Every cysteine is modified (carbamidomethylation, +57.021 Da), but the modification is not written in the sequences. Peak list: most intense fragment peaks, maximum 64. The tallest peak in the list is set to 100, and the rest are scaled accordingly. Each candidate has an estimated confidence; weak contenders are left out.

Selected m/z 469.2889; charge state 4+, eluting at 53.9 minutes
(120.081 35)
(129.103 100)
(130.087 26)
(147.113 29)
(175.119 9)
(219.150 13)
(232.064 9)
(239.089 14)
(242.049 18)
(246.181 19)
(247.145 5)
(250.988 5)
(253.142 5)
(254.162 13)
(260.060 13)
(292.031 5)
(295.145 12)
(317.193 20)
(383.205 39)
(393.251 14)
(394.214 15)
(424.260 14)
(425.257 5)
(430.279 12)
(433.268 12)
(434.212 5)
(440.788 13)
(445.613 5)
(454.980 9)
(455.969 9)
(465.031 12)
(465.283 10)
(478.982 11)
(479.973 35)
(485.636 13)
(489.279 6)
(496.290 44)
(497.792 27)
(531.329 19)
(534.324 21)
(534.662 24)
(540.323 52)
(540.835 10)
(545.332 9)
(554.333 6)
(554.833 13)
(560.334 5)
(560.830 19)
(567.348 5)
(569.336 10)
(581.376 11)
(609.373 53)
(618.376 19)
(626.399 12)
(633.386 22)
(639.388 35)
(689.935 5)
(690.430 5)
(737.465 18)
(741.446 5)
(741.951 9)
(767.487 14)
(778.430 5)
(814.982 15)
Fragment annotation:
147.113: y_1
246.181: y_2
393.251: y_3
540.323: y_4
639.388: y_5
767.487: y_6
440.788: y_7^2
569.336: y_9^2
633.386: y_10^2
689.935: y_11^2
254.162: b_2
383.205: b_3
496.290: b_4
609.373: b_5
737.465: b_6
433.268: b_7^2
497.792: b_8^2
554.333: b_9^2
618.376: b_10^2
445.613: b_11^3
741.446: b_12^2
814.982: b_13^2
129.103: y_1-H2O
130.087: y_1-NH3
560.334: y_9-H2O^2
560.830: y_9-NH3^2
424.260: b_7-H2O^2
489.279: b_8-NH3^2
545.332: b_9-H2O^2
581.376: a_5
465.031: parent-NH3^4
219.150: internal VF-CO
247.145: internal VF
295.145: internal FF
394.214: internal VFF
120.081: imm F
465.283: parent-NH3^4+i
ID: RPEILKQEIKVFFVK 99%
PTMs: none
Molecular formula: C90H148N22O21
Theoretical neutral mass: 1873.1189 Da
Observed mass: 1873.126 Da

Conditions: The sample material stems from Homo sapiens. enzyme=trypsin. Precursors were fragmented using HCD.